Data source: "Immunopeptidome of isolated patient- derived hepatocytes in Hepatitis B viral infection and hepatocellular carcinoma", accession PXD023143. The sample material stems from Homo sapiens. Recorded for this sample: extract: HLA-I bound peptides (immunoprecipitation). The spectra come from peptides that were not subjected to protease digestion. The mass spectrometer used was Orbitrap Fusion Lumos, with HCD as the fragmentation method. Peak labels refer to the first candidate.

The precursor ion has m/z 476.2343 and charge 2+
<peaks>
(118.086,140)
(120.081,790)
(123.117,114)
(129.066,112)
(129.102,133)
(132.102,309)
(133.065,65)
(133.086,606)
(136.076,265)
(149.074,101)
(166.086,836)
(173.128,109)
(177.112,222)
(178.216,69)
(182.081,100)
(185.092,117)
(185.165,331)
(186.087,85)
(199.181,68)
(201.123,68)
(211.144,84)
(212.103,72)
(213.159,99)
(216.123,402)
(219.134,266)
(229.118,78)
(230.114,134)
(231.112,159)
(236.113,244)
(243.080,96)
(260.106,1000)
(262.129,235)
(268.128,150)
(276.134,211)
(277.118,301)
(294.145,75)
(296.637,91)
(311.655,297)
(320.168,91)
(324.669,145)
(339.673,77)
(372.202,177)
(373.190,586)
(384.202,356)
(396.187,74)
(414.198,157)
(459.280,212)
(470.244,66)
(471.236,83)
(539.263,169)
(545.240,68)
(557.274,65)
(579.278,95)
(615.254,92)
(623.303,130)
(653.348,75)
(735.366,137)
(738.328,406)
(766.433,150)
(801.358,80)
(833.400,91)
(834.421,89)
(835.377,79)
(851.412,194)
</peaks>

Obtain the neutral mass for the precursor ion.
Neutral mass: 950.454 Da; formula: (m/z − 1.00728) × 2.

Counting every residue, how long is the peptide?
Residue count: 8.

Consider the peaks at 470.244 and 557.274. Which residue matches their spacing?
Taking the difference yields 87.030, in agreement with serine (S), residue mass 87.032.

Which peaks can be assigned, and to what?
166.09 (y(1)), 294.15 (y(2)), 579.28 (y(5)), 260.11 (b(2)), 373.19 (b(3)), 470.24 (b(4)), 557.27 (b(5)), 276.13 (y(2)-H2O), 277.12 (y(2)-NH3), 243.08 (b(2)-NH3), 539.26 (b(5)-H2O), 414.20 (internal PSTQ), 120.08 (imm. F)

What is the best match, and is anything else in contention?
- MQIPSTQF - 0.99

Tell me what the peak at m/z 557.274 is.
At m/z 557.274: b(5), corresponding to the first 5 residues (MQIPS), charge 1+.

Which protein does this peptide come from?
Catenin beta-1 (CTNNB1, P35222), residues 107 to 114.